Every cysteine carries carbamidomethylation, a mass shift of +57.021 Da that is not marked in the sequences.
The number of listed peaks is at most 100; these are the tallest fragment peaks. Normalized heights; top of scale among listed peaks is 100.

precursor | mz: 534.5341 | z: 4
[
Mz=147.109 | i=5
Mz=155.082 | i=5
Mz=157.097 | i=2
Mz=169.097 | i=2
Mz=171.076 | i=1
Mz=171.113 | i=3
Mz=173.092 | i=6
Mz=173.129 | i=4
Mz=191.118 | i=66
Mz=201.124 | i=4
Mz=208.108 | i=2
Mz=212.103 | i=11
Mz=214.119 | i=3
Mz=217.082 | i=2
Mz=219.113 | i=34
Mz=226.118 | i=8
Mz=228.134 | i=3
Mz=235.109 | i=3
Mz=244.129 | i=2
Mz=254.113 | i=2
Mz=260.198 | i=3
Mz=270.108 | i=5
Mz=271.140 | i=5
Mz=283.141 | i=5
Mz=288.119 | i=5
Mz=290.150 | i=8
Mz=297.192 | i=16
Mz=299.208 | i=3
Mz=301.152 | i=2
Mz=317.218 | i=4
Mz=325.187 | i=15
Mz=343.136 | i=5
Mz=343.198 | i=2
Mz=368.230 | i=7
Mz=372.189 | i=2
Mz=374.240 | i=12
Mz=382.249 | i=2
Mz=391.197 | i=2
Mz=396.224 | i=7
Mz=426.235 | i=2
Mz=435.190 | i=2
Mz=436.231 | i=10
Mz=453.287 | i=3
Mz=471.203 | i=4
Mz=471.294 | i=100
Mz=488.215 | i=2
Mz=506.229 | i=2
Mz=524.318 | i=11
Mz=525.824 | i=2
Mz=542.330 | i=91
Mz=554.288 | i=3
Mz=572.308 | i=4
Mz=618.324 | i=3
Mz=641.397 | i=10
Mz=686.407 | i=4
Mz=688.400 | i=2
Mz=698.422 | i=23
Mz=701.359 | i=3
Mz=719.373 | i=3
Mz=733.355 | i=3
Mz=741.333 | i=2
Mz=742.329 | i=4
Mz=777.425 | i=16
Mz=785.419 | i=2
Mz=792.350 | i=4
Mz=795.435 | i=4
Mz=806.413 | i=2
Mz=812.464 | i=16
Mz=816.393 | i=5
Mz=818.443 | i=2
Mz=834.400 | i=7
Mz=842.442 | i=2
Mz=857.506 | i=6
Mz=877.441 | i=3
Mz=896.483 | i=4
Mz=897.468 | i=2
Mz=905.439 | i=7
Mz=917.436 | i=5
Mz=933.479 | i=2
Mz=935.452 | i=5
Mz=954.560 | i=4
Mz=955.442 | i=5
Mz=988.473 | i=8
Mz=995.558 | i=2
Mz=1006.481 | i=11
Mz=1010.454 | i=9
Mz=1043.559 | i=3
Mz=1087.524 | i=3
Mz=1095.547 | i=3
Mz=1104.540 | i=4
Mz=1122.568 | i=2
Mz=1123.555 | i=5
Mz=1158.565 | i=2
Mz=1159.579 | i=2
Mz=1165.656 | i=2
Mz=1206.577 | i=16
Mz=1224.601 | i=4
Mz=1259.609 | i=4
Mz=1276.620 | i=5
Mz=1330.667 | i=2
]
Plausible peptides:
1. AFATDFGDKGITVNGVAPGGIK, 99%
Modifications: none; Formula: C96H151N25O30; Monoisotopic mass: 2134.1059 Da; Mass error: +0.7 ppm; Bond coverage: 15 of 21; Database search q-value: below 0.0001; Measured neutral mass: 2134.107 Da; Stretches of unproven order: A1-F2, F6-G10, I21-K22
Interpreted peaks: 155.08 [int PG] | 157.10 [int GV] | 169.10 [int AP] | 171.11 [int GI] | 173.09 [int AT] | 173.13 [int TV-28] | 191.12 [a2] | 201.12 [int TV] | 212.10 [int PGG] | 214.12 [int VN] | 217.08 [int TD] | 219.11 [b2] | 226.12 [int APG] | 228.13 [int GVA] | 244.13 [int DK] | 260.20 [y2] | 270.11 [int ATD-18] | 271.14 [int VNG] | 283.14 [int APGG] | 288.12 [int ATD] | 290.15 [b3] | 299.21 [y3-18] | 301.15 [int GDK] | 317.22 [y3] | 325.19 [int GVAP] | 372.19 [int TVNG] | 374.24 [y4] | 391.20 [b4] | 435.19 [int FATD] | 471.29 [y5] | 488.22 [b5-18] | 506.23 [b5] | 542.33 [y6] | 641.40 [y7] | 698.42 [y8] | 795.44 [y9-17] | 812.46 [y9] | 995.56 [y11-17] | 1010.45 [b10] | 1095.55 [a11] | 1123.56 [b11] | 1165.66 [y13-17] | 1206.58 [b12-18] | 1224.60 [b12]

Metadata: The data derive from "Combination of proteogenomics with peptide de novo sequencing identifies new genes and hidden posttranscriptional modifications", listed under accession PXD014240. Derived from Sordaria macrospora. Experimental condition: strain: R19027 (wild type); genotype: wild type; genome: PRJNA391581; material: mycelium; time: 7 days; medium: BMM liquid medium; method: trypsin digestion, pH 8. Proteolytic enzyme: trypsin.